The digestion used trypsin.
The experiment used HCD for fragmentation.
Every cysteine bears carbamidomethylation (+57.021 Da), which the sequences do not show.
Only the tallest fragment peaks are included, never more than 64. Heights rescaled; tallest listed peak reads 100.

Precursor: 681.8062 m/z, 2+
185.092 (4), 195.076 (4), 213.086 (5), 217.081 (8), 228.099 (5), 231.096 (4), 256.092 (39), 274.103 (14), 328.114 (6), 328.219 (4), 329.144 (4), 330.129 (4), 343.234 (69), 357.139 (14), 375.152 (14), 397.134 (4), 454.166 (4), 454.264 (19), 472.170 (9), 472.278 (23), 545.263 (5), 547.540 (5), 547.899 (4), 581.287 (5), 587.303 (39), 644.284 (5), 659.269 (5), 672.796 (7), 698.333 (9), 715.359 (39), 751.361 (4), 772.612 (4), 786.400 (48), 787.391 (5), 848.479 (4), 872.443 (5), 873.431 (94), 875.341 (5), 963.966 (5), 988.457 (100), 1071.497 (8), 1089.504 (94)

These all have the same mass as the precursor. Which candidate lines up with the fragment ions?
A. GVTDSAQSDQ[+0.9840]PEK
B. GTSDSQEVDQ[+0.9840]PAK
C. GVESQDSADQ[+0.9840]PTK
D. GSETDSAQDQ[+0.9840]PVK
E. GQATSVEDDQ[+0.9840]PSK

D, that is, GSETDSAQDQ[+0.9840]PVK.

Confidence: 99%
Explained peaks: 213.086 (internal-ET-H2O); 217.081 (internal-SE); 231.096 (internal-ET); 256.092 (b3-H2O); 274.103 (b3); 343.234 (y3); 357.139 (b4-H2O); 375.152 (b4); 454.264 (y4-H2O); 472.170 (b5-H2O); 472.278 (y4); 587.303 (y5); 644.284 (y12-H2O++); 672.796 (precursor-H2O++); 698.333 (y6-NH3); 715.359 (y6); 786.400 (y7); 873.431 (y8); 988.457 (y9); 1071.497 (y10-H2O); 1089.504 (y10)